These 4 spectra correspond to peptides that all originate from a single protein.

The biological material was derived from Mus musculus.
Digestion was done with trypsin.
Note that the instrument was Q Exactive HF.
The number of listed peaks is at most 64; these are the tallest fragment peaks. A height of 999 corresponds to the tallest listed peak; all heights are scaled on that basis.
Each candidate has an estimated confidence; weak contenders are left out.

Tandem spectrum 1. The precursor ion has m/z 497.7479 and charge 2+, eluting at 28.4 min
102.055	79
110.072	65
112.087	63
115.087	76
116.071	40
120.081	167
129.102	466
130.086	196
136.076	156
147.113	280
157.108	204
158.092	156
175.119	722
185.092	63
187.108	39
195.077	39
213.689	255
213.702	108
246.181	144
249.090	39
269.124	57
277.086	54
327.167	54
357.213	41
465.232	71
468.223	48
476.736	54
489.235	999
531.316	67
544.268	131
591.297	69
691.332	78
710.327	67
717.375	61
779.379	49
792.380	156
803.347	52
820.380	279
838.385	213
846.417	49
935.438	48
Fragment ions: y1 +R 175.119, y5 710.327, y6 +Q 838.385, b4 544.268, b5 +F 691.332, b6 +E 820.380, y1-H2O 157.108, y1-NH3 158.092, b6-NH3 803.347, a6 792.380, prec-NH3 2+ 489.235, E immonium 102.055, R-NH3 immonium 112.087, F immonium 120.081
Proposed sequence: RQVC[+57.0215]FER (prob. 98%)

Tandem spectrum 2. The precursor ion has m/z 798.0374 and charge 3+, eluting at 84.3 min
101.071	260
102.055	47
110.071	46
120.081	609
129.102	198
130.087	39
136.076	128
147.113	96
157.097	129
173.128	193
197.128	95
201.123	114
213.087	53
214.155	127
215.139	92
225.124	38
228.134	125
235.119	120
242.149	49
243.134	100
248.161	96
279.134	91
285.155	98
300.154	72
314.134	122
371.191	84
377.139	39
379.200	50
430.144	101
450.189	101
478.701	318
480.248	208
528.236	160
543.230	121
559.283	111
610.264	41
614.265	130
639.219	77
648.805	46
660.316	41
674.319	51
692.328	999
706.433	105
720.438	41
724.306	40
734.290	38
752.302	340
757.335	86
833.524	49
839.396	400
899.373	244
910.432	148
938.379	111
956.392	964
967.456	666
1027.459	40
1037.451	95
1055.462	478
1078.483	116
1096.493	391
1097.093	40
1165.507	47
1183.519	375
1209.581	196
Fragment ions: y1 +K 147.113, y2 +T 248.161, y3 +M 379.200, y4 +T 480.248, y6 +PD 692.328, y7 +F 839.396, y8 +A 910.432, y9 +G 967.456, y10 +E 1096.493, y11 +L 1209.581, b2 +HP 235.119, b5 +C[+57.0215]ED 639.219, b6 +I 752.302, b7 +F 899.373, b7 2+ 450.189, b8 +G 956.392, b8 2+ 478.701, b9 +V 1055.462, b9 2+ 528.236, b10 +Q 1183.519, b11 2+ +L 648.805, y1-H2O 129.102, y1-NH3 130.087, y6-H2O 674.319, y10-H2O 1078.483, y12-H2O 2+ 660.316, b3-H2O 377.139, b6-H2O 734.290, b8-H2O 938.379, b9-H2O 1037.451, b10-H2O 1165.507, a6 724.306, a9 1027.459, int GV 157.097, int PD 213.087, int QL-CO 214.155, int LE-CO 215.139, int LE-H2O 225.124, int VQ 228.134, int QL 242.149, int LE 243.134, int GVQ 285.155, int LEG 300.154, int PDT 314.134, int QLE 371.191, Q immonium 101.071, E immonium 102.055, H immonium 110.071, F immonium 120.081
Proposed sequence: HPC[+57.0215]EDIFGVQLEGAFPDTMTK (prob. 99%)

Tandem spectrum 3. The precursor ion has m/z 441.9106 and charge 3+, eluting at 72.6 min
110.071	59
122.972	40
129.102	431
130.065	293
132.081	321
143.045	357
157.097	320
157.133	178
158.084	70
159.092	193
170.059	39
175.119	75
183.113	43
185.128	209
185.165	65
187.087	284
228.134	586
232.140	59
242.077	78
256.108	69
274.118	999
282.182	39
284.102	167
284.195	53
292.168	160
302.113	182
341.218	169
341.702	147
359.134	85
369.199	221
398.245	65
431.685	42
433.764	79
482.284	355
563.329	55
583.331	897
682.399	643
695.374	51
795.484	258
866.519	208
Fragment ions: y1 +R 175.119, y2 +G 232.140, y3 +H 369.199, y4 +L 482.284, y5 +T 583.331, y5 2+ 292.168, y6 +V 682.399, y6 2+ 341.702, y7 +L 795.484, y7 2+ 398.245, y8 +A 866.519, y8 2+ 433.764, b2 +DW 302.113, b3 +G 359.134, b2-H2O 284.102, a2 274.118, int GV-CO 129.102, int GV 157.097, int AL-CO 157.133, int AL 185.128, int GVA 228.134, int VAL 284.195, int GVAL 341.218, H immonium 110.071, W immonium 159.092
Proposed sequence: DWGVALVTLHGR (prob. 99%)

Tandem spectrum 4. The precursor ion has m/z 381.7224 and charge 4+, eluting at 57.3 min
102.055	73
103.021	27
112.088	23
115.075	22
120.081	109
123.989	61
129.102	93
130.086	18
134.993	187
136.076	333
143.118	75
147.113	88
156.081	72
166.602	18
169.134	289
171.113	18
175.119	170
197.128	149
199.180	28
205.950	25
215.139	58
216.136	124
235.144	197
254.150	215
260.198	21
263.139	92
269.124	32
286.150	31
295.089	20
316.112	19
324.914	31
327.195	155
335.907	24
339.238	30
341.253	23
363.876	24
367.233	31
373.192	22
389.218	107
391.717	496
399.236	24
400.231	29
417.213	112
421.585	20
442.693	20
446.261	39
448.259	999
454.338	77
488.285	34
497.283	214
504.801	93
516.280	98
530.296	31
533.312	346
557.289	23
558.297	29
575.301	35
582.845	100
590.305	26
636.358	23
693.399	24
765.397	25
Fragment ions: y1 +R 175.119, y3 +PQ 400.231, y4 +P 497.283, y5 2+ +R 327.195, y6 2+ +E 391.717, y7 2+ +L 448.259, y8 2+ +L 504.801, y9 2+ +G 533.312, y10 2+ +V 582.845, b2 +YV 263.139, b5 +PVG 516.280, y2-NH3 286.150, y5-NH3 636.358, y6-NH3 765.397, a2 235.144, a5 488.285, int GL-CO 143.118, int VP-CO 169.134, int GL 171.113, int VP 197.128, int PVG 254.150, int PVGL 367.233, int LER 399.236, E immonium 102.055, R-NH3 immonium 112.088, Y immonium 136.076
Proposed sequence: YVPVGLLERPPQR (prob. 99%)
Further peaks fit a co-eluting peptide: KLVILEGELK/3 at m/z 381.24, with y1 147.113, y2 260.198, b3 341.253, y4 446.261, b4 454.338, y5 575.301

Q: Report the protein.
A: tRNA-dihydrouridine(47) synthase [NAD(P)(+)]-like (Dus3l, Q91XI1).

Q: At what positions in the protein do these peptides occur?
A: RQVCFER (210-216), HPCEDIFGVQLEGAFPDTMTK (343-363), DWGVALVTLHGR (443-454), YVPVGLLERPPQR (572-584).

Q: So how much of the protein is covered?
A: 8% of the sequence (53 out of 637 residues).